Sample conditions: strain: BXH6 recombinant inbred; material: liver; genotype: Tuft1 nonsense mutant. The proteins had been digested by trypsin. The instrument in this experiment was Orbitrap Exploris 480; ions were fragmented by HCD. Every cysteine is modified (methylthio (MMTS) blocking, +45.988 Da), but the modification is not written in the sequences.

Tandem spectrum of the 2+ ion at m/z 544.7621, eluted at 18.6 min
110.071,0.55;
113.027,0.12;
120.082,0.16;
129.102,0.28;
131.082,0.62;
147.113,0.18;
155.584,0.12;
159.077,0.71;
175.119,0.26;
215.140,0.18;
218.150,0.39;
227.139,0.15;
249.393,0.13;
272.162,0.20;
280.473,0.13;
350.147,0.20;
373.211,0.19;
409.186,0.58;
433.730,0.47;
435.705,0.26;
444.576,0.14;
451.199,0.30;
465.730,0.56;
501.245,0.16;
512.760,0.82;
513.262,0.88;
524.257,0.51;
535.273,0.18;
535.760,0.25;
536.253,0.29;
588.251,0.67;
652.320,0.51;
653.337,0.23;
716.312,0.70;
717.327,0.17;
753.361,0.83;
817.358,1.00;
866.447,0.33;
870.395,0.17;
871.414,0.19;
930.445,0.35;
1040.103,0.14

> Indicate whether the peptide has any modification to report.
Yes. Modification entry: oxidation on M7.

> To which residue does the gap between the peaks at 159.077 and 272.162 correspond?
The distance between the peaks is 113.085, which fits the residue mass of leucine or isoleucine (L/I), 113.084.

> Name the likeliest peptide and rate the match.
* SALTQHM(ox)ER, probability 99%

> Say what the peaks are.
110.07 → immonium H
131.08 → a2
159.08 → b2
175.12 → y1
215.14 → LT internal
272.16 → b3
350.15 → y5-NH3++
373.21 → b4
409.19 → y6++
433.73 → y7-CH4SO++
451.20 → y3
465.73 → y7++
501.25 → y8++
512.76 → prec-CH4SO++
513.26 → prec-CH4SO++ 13C
524.26 → y4-CH4SO
535.76 → prec-H2O++
536.25 → prec-NH3++
588.25 → y4
652.32 → y5-CH4SO
716.31 → y5
753.36 → y6-CH4SO
817.36 → y6
866.45 → y7-CH4SO
930.45 → y7